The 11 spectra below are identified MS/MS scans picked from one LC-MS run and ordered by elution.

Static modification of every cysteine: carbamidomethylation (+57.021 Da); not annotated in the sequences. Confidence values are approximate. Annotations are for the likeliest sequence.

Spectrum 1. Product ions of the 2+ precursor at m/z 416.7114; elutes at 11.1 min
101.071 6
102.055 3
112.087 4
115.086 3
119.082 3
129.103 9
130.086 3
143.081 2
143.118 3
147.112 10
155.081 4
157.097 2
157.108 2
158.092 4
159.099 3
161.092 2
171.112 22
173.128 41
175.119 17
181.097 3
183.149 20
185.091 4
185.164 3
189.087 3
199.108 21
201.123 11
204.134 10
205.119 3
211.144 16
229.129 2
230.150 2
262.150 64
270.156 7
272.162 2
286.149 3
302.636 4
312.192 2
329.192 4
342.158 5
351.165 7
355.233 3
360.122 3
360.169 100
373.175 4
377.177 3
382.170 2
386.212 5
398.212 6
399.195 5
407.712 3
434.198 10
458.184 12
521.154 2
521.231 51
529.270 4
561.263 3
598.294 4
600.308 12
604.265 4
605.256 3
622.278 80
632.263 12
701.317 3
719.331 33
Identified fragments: 360.169 (y7++), 622.278 (y6), 262.150 (y2), 521.231 (y5), 719.331 (y7), 171.112 (internal PT-CO), 199.108 (internal PT), 183.149 (a2), 175.119 (y1), 211.144 (b2), 458.184 (internal PTSGD), 434.198 (y4), 351.165 (y7-H2O++), 302.636 (y6-H2O++), 112.087 (R-NH3 immonium), 604.265 (y6-H2O), 158.092 (y1-NH3), 701.317 (y7-H2O), 605.256 (y6-NH3), 181.097 (internal PT-H2O), 377.177 (y3), 189.087 (internal TS), 161.092 (internal TS-CO), 312.192 (b3), 157.108 (y1-H2O)
Putative peptide: LPTSGDSR
Assignment confidence: 99%
Matched intensity: 69% | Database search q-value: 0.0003

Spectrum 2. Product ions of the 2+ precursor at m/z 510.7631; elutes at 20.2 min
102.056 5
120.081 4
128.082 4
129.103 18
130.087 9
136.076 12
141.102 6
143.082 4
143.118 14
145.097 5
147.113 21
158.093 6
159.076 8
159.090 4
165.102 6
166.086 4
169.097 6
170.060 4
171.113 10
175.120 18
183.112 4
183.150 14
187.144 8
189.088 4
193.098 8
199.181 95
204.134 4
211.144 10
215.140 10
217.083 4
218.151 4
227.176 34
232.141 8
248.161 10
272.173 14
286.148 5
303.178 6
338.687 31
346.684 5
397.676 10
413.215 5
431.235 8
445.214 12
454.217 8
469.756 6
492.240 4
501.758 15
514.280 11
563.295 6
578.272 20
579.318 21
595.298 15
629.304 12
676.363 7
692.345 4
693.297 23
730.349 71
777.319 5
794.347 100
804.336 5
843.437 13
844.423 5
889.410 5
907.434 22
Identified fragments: 794.347 (y6), 199.181 (a2), 730.349 (y6-CH4SO), 227.176 (b2), 693.297 (y5), 907.434 (y7), 578.272 (y4), 175.120 (y1), 501.758 (precursor-H2O++), 843.437 (y7-CH4SO), 629.304 (y5-CH4SO), 445.214 (y7-H2O++), 397.676 (y6++), 215.140 (internal LT), 187.144 (internal LT-CO), 454.217 (y7++), 431.235 (y3), 303.178 (y2), 158.093 (y1-NH3), 889.410 (y7-H2O), 777.319 (y6-NH3), 286.148 (y2-NH3), 217.083 (internal TD), 189.088 (internal TD-CO)
Putative peptide: ILTDM(ox)QQR
Assignment confidence: 99%
Matched intensity: 60% | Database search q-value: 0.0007

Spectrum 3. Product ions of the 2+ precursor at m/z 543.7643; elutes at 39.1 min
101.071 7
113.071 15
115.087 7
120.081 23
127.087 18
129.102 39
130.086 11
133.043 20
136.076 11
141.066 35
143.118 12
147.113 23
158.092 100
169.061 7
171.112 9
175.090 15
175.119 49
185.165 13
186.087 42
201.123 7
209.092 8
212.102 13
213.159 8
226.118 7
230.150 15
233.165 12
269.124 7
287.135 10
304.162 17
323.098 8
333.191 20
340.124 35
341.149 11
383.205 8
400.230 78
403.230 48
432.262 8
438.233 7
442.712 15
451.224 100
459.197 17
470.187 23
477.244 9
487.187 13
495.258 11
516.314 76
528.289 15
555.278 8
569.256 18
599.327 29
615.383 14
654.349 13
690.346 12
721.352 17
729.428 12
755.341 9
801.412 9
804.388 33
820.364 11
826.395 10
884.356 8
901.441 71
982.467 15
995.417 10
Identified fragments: 158.092 (a2), 451.224 (y7++), 901.441 (y7), 186.087 (b2), 129.102 (y1-H2O), 804.388 (y6), 147.113 (y1), 470.187 (internal PNEE), 333.191 (y2), 569.256 (internal PNEEV), 442.712 (y7-NH3++), 690.346 (y5), 130.086 (y1-NH3), 755.341 (internal PNEEVW), 432.262 (y3), 169.061 (b2-NH3)
Putative peptide: NAPNEEVWK
Assignment confidence: 99%
Matched intensity: 39% | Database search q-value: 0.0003

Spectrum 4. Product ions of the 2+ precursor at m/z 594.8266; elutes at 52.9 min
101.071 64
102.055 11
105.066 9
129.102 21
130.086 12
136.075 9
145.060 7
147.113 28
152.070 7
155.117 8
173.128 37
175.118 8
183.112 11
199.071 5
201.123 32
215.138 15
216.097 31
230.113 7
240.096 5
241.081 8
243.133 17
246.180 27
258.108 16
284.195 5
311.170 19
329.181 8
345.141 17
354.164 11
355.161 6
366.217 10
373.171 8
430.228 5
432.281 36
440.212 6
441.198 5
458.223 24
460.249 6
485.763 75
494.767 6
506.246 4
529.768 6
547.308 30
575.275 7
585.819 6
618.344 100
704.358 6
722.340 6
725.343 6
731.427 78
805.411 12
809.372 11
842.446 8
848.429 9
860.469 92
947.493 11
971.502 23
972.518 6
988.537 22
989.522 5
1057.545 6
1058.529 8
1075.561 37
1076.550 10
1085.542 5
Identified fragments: 618.344 (y6), 860.469 (y8), 731.427 (y7), 485.763 (y9-H2O++), 101.071 (Q immonium), 1075.561 (y10), 173.128 (a2), 432.281 (y4), 201.123 (b2), 216.097 (internal SQ), 547.308 (y5), 147.113 (y1), 246.180 (y2), 458.223 (b4), 971.502 (y9-NH3), 988.537 (y9), 129.102 (y1-H2O), 311.170 (b3-H2O), 345.141 (internal SQE), 243.133 (internal EI), 258.108 (internal QE), 215.138 (internal EI-CO), 130.086 (y1-NH3), 102.055 (E immonium), 183.112 (b2-H2O), 366.217 (y7++), 373.171 (internal ADSV), 329.181 (b3), 1058.529 (y10-NH3), 230.113 (internal QE-CO), 1057.545 (y10-H2O), 440.212 (b4-H2O), 529.768 (y10-NH3++), 585.819 (precursor-H2O++), 494.767 (y9++), 441.198 (b4-NH3), 240.096 (internal QE-H2O), 430.228 (a4)
Putative peptide: LSQEIADSVVK
Assignment confidence: 99%
Matched intensity: 83% | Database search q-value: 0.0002

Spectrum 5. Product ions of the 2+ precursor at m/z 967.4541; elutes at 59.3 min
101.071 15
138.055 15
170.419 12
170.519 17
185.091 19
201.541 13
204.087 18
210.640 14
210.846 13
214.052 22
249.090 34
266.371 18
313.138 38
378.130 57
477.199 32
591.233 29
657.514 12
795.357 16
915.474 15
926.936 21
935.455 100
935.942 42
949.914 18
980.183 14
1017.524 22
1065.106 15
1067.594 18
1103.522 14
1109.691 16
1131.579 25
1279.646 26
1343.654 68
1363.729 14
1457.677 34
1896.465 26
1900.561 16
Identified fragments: 1343.654 (y11), 378.130 (b3), 1457.677 (y12), 249.090 (b2), 477.199 (b4), 591.233 (b5), 1131.579 (y9), 1017.524 (y8), 185.091 (b2-CH4SO)
Putative peptide: TM(ox)EVNPDNPIM(ox)DELRK
Assignment confidence: 90%
Matched intensity: 36% | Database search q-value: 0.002

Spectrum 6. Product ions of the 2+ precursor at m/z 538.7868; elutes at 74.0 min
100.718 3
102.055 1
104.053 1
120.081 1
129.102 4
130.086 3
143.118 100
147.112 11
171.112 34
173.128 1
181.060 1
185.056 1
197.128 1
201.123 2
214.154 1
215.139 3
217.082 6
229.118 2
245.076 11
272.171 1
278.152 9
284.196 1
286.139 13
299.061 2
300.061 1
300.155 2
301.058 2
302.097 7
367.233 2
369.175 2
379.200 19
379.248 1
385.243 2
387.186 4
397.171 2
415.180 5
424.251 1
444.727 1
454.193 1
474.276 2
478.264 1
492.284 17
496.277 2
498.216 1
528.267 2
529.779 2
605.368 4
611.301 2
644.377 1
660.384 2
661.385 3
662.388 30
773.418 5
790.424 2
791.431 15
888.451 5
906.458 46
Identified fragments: 143.118 (a2), 906.458 (y8), 171.112 (b2), 662.388 (y6), 379.200 (y3), 492.284 (y4), 791.431 (y7), 286.139 (b3), 245.076 (internal DE), 147.112 (y1), 278.152 (y2), 302.097 (internal DEG), 217.082 (internal DE-CO), 415.180 (b4), 773.418 (y7-H2O), 888.451 (y8-H2O), 605.368 (y5), 387.186 (a4), 129.102 (y1-H2O), 130.086 (y1-NH3), 215.139 (internal LT), 229.118 (internal LD), 385.243 (internal GILT), 474.276 (y4-H2O), 397.171 (b4-H2O), 529.779 (precursor-H2O++), 201.123 (internal LD-CO), 300.155 (internal EGI), 454.193 (b5-H2O), 284.196 (internal GIL), 102.055 (E immonium), 644.377 (y6-H2O), 104.053 (M immonium), 197.128 (internal LT-H2O), 444.727 (y8-H2O++)
Putative peptide: GLDEGILTMK
Assignment confidence: 99%
Matched intensity: 91% | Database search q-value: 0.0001

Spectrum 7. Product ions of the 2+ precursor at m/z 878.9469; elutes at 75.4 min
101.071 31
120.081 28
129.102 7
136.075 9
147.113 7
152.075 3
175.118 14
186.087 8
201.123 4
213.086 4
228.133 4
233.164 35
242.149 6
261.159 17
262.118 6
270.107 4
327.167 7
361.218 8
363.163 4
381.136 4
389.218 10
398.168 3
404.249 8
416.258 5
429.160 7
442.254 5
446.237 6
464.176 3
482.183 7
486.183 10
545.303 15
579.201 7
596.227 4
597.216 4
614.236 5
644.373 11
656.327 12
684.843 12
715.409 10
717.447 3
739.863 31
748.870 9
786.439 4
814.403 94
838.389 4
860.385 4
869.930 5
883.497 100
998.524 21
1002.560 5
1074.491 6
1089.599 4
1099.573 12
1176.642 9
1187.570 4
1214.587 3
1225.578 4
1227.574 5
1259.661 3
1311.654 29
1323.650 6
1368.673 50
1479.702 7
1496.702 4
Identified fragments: 883.497 (y8), 1368.673 (y13), 233.164 (a2), 739.863 (y14-H2O++), 101.071 (Q immonium), 1311.654 (y12), 120.081 (F immonium), 998.524 (y9), 261.159 (b2), 545.303 (y4), 175.118 (y1), 656.327 (y12++), 684.843 (y13++), 1099.573 (y10), 644.373 (y5), 389.218 (b3), 715.409 (y6), 748.870 (y14++), 361.218 (a3), 186.087 (internal QG), 429.160 (internal PDTD), 1479.702 (y14-NH3), 242.149 (internal LQ), 446.237 (b4), 416.258 (y3), 442.254 (y8++), 869.930 (precursor-H2O++), 213.086 (internal PD), 786.439 (y7), 270.107 (internal GPD), 1214.587 (y11), 398.168 (internal QGPD)
Putative peptide: FLQGPDTDPAAVEQIR
Assignment confidence: 99%
Matched intensity: 67% | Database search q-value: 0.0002
Likely co-fragmented peptide: FNTAM(ox)SSGDITLVGTVK (2+, m/z 878.94): 147.113 (y1), 262.118 (b2), 363.163 (b3), 404.249 (y4), 717.447 (y7), 1176.642 (y12)

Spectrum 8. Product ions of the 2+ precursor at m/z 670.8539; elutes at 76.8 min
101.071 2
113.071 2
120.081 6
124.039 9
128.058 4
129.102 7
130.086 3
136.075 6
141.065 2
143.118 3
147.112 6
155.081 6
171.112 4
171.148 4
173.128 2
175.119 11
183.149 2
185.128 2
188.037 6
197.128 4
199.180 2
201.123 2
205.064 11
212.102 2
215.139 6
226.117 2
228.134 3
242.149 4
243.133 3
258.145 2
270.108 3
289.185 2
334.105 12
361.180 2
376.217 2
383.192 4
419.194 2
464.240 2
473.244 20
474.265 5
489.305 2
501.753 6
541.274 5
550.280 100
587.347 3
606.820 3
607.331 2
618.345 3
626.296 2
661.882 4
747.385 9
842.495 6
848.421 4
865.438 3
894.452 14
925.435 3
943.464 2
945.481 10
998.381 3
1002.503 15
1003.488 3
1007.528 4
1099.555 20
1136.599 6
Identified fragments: 550.280 (y10++), 473.244 (y8++), 1099.555 (y10), 1002.503 (y9), 175.119 (y1), 945.481 (y8), 747.385 (y6), 501.753 (y9++), 155.081 (internal PG), 541.274 (y10-H2O++), 474.265 (y4), 242.149 (b3), 171.112 (internal GL), 848.421 (y7), 587.347 (y5), 143.118 (internal GL-CO), 606.820 (y11++), 361.180 (y3), 185.128 (internal LA), 101.071 (a2), 626.296 (internal PGPTCI), 464.240 (y8-H2O++)
Putative peptide: AGLPGPTCILADR
Assignment confidence: 99%
Matched intensity: 58% | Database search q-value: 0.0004

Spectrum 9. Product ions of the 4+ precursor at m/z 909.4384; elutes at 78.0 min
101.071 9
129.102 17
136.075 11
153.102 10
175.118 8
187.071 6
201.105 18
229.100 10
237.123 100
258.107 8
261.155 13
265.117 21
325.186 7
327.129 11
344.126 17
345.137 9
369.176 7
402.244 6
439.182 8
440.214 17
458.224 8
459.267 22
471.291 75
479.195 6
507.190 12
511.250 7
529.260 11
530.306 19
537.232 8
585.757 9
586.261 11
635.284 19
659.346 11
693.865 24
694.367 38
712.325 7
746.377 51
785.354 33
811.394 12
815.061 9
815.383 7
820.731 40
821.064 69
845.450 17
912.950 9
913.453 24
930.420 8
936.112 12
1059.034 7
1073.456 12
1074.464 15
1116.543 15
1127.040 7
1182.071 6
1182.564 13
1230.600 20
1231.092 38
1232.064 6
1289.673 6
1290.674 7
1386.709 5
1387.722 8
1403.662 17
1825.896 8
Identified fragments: 746.377 (y8), 459.267 (y5), 530.306 (y6), 1403.662 (y28++), 440.214 (b5-H2O), 845.450 (y9), 1182.564 (y24-NH3++), 811.394 (b10-H2O), 936.112 (y28+++), 327.129 (b4-H2O), 529.260 (b6), 659.346 (y7), 345.137 (b4), 101.071 (Q immonium), 175.118 (y1), 458.224 (b5), 258.107 (b3), 1127.040 (y23++), 511.250 (b6-H2O), 712.325 (b9-H2O), 187.071 (b2), 1182.071 (y24-H2O++), 402.244 (y4)
Putative peptide: DAASLAGGSVPDVNQSTTGSSHFLTSSSQVSEAGGAVR
Assignment confidence: 90%
Matched intensity: 27% | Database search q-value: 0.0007

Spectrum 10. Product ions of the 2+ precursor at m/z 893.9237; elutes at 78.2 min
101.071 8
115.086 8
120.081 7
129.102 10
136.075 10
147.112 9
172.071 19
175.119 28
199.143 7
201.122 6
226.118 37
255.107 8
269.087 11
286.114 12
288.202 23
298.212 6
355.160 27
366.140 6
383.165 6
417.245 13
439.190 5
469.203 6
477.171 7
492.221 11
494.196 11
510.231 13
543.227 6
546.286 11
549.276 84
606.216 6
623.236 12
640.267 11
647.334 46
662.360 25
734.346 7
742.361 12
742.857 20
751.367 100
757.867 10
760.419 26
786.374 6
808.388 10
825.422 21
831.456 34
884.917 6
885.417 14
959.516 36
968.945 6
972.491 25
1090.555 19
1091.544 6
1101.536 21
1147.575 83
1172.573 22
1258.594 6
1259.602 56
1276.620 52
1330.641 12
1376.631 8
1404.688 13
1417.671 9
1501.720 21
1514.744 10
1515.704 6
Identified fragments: 751.367 (y13++), 1147.575 (y10), 1259.602 (y11-NH3), 1276.620 (y11), 647.334 (y5), 226.118 (internal PQ), 959.516 (y8), 831.456 (y7), 175.119 (y1), 355.160 (internal PQE), 760.419 (y6), 288.202 (y2), 1501.720 (y13), 742.857 (y13-NH3++), 172.071 (b2), 1090.555 (y9), 417.245 (y3), 1404.688 (y12), 742.361 (y13-H2O++), 286.114 (b3), 623.236 (b6-NH3), 640.267 (b6), 546.286 (y4), 269.087 (b3-NH3), 494.196 (b5-NH3), 808.388 (y14++), 101.071 (Q immonium), 366.140 (b4-NH3), 383.165 (b4), 884.917 (precursor-H2O++), 469.203 (internal NPQE)
Putative peptide: GNNPQEGMQAITEELR
Assignment confidence: 99%
Matched intensity: 65% | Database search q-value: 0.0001

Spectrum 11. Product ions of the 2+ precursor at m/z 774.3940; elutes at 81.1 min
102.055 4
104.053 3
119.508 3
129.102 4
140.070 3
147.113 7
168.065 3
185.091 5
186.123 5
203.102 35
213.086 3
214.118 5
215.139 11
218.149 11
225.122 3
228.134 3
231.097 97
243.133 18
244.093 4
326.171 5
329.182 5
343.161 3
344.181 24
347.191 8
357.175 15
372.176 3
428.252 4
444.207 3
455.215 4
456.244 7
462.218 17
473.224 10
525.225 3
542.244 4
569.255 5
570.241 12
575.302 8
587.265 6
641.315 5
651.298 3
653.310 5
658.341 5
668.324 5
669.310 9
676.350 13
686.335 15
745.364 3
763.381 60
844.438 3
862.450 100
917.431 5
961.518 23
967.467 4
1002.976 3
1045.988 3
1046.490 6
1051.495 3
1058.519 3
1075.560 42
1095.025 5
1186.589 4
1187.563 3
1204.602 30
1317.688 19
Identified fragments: 862.450 (y8), 231.097 (b2), 763.381 (y7), 1075.560 (y10), 203.102 (a2), 1204.602 (y11), 344.181 (b3), 961.518 (y9), 1317.688 (y12), 243.133 (internal EL), 462.218 (y4), 686.335 (b6), 357.175 (internal LEN), 676.350 (y6), 570.241 (b5-NH3), 218.149 (y2), 215.139 (internal TI), 473.224 (b4), 669.310 (b6-NH3), 347.191 (y3), 575.302 (y5), 456.244 (internal LENV), 147.113 (y1), 587.265 (b5), 186.123 (internal NV-CO), 329.182 (y3-H2O), 214.118 (internal NV), 668.324 (b6-H2O), 326.171 (b3-H2O), 658.341 (y6-H2O), 569.255 (b5-H2O), 102.055 (E immonium), 1186.589 (y11-H2O), 455.215 (b4-H2O), 244.093 (internal EN), 129.102 (y1-H2O), 343.161 (internal ENV), 213.086 (b2-H2O), 225.122 (internal EL-H2O), 372.176 (internal ELE), 844.438 (y8-H2O), 745.364 (y7-H2O), 444.207 (y4-H2O)
Putative peptide: TELENVVSTIDEAK
Assignment confidence: 99%
Matched intensity: 90% | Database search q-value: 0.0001

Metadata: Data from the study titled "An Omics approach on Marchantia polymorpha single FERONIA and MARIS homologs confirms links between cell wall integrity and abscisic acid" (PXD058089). The origin of the sample is Marchantia polymorpha. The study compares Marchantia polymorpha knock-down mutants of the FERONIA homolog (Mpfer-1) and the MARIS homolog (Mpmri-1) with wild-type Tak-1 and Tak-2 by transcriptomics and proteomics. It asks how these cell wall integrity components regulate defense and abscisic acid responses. Recorded for this sample: run type: fraction series; material: thallus with rhizoids; pooled conditions: Tak-1, Tak-2, Mpfer-1, Mpmri-1; extract: strong cation exchange fractionation; fraction: SCX fraction 5. Protease used: trypsin. Fragmentation by HCD; spectra measured on Q Exactive Plus.